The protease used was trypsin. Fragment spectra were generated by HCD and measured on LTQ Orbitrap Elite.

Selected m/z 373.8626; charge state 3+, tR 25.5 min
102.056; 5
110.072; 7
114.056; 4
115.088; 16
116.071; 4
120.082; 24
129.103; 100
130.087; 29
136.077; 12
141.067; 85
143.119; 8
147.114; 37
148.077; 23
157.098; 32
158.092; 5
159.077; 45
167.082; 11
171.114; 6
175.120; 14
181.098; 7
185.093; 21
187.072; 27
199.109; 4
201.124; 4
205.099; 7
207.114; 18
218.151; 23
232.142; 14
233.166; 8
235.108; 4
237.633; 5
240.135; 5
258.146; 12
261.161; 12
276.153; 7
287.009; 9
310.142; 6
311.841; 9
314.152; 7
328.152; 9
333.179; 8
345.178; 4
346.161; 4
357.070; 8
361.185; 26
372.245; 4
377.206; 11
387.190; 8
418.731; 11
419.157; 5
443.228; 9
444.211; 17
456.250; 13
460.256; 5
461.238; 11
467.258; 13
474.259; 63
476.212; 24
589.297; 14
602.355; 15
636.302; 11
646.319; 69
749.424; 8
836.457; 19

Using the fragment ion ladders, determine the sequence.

Precursor: m/z 373.8626; charge: 3+; neutral mass: 1118.566 Da.

y series, C-terminal residue first, counted from water plus a proton (19.018):
y1 147.114: +128.096 = K
y3 377.206: +230.092 = a gap, perhaps E + T, or M + V
y4 474.259: +97.053 = P
y5 602.355: +128.096 = K
y6 749.424: +147.069 = F
y7 836.457: +87.033 = S
Intact peptide (MH+) less the final y ion: 283.12 = a gap, perhaps P + W

The b ions, taken from the N-terminus, build up from a proton (1.007):
b? 187.072: +186.065 = a gap, perhaps W, or A + D, or E + G
b? 646.319: +459.247 = an open gap

Joining the ladders at b 187.072 and y 836.457: 97.05 = P

These steps get as far as <gap 186.065>PSFKP<gap 230.092>K, leaving the gaps open.

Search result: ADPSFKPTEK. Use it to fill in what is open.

AD weighs 186.064, for the gap of 186.065.
TE weighs 230.090, for the gap of 230.092.
Whole peptide: calculated 1118.561 Da, measured 1118.566.

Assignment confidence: almost certain, 99%
Peak labels: 102.056 = E immonium, 120.082 = F immonium, 129.103 = y1-H2O, 130.087 = y1-NH3, 147.114 = y1, 159.077 = a2, 187.072 = b2, 237.633 = y4++, 258.146 = y2-H2O, 310.142 = internal-PTE-H2O, 311.841 = y8+++, 328.152 = internal-PTE, 377.206 = y3, 418.731 = y7++, 456.250 = y4-H2O, 460.256 = internal-PSFK, 467.258 = y8++, 474.259 = y4, 602.355 = y5, 646.319 = b6, 749.424 = y6, 836.457 = y7